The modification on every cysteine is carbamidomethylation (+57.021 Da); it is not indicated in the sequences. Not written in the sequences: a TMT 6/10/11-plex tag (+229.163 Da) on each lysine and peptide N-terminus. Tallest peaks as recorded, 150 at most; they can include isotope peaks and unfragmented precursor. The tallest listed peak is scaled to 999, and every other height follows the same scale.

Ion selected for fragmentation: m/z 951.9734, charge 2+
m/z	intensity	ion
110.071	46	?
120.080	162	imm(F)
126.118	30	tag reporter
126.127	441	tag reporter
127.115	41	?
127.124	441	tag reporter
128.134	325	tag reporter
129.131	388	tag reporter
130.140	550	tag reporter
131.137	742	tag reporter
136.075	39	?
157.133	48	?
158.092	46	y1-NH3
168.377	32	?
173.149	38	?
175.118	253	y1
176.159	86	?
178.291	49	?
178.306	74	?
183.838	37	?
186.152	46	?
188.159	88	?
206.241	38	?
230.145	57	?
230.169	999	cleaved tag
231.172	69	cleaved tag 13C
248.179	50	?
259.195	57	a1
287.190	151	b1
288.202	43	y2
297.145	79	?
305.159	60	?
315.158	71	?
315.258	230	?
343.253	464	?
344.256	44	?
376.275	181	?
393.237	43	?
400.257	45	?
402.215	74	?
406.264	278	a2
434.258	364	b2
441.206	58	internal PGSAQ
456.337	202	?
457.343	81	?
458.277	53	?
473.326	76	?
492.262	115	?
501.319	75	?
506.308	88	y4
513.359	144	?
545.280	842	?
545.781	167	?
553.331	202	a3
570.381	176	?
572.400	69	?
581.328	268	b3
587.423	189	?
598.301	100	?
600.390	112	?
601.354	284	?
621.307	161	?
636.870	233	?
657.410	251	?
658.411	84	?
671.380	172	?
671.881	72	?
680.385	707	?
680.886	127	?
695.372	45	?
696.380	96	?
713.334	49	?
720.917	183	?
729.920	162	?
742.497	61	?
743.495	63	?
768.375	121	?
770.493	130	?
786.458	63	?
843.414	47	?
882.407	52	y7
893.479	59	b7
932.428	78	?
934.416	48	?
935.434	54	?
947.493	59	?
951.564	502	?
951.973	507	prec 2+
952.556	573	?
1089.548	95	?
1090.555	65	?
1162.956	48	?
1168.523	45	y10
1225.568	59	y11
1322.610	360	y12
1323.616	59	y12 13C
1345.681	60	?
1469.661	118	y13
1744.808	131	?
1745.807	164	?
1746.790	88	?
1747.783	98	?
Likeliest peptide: GFFPGSAQSCEAFLR (confidence 0.99)
PTMs: only the fixed ones | Formula: C83[13C]4H128N21[15N]O24S | Calculated monoisotopic mass: 1901.9297 Da | Share of listed intensity explained: 43% | Bonds covered: 10 of 14 | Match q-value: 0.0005 | Measured neutral mass: 1901.932 Da

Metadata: Organisms in this study: Homo sapiens and Mus musculus. Conditions of this sample: method: TMT isobaric labelling, high pH reversed-phase fractionation, nanoLC-MS/MS DDA; fraction: fraction 3. Proteins were cut into peptides with trypsin. Fragmentation was carried out by HCD.